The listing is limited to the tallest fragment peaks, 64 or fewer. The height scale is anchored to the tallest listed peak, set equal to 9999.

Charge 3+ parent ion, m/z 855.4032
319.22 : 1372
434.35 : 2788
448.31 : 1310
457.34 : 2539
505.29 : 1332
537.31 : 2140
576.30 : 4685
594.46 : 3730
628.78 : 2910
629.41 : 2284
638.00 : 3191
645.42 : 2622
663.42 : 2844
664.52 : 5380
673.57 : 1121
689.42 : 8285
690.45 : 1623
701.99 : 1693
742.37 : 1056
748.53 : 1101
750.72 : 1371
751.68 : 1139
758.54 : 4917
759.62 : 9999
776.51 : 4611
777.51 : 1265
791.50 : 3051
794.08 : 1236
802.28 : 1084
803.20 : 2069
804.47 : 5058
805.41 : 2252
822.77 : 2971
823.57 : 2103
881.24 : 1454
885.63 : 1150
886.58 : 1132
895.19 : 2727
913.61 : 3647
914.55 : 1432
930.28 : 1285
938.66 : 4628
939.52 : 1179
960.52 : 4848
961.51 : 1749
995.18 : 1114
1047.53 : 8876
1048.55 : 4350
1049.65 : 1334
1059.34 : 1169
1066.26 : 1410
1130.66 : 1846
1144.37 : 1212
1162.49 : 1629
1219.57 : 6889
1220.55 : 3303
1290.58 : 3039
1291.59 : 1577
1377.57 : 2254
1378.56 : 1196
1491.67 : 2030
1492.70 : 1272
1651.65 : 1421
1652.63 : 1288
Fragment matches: y3 +GSR (319.22), y4 +E (448.31), y5 +Q (576.30), y6 +L (689.42), y7 +D (804.47), y9 +GV (960.52), y10 +S (1047.53), y11 +D (1162.49), y12 +G (1219.57), y13 +A (1290.58), y14 +S (1377.57), y15 +N (1491.67), y16 +C(cam) (1651.65), y17++ +H (895.19), y21++ (1066.26), b1 +(itraq8)-E (434.35), b2 +A (505.29), b4 +AS (663.42), b5 +I (776.51), b6 +H (913.61), b6++ (457.34), b7++ +C(cam) (537.31), b8++ +N (594.46), b9++ +S (638.00), b10++ +A (673.57), b11++ +G (701.99), b12++ +D (759.62), b13++ +S (803.20), b15++ +GV (881.24), b16++ +D (938.66), b18++ +LQ (1059.34), b4-H2O (645.42), b5-H2O (758.54), b13-H2O++ (794.08), a5 (748.53), y19++ or b17++ (995.18), y6 iso1 (690.45), b5 iso1 (777.51), y7 iso1 (805.41), b6 iso1 (914.55), y9 iso1 (961.51), y10 iso1 (1048.55), y12 iso1 (1220.55), y13 iso1 (1291.59), y14 iso1 (1378.56), y15 iso1 (1492.70), y16 iso1 (1652.63)
Hits:
- (itraq8)-EAASIHC(cam)NSAGDSGVDLQEGSR [firm]
Modifications: an iTRAQ 8-plex tag on the N-terminus and carbamidomethylation on C7; Monoisotopic mass: 2563.1876 Da; Precursor error: +0.1 ppm; Matched intensity: 81%; Bonds covered: 17 of 21; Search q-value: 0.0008; Precursor neutral mass: 2563.188 Da; Order not shown by the fragments: A3-S4, G14-V15, G20-R22

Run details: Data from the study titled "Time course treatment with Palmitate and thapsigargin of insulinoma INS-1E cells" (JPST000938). Sample origin: Rattus rattus. The sample: material: INS-1E insulinoma cells; strain: INS-1E. Protease for the digest: trypsin. Peptides were fragmented with CID and the spectra were recorded on LTQ Orbitrap Velos. MS2 resolution: low (0.5 m/z tolerance).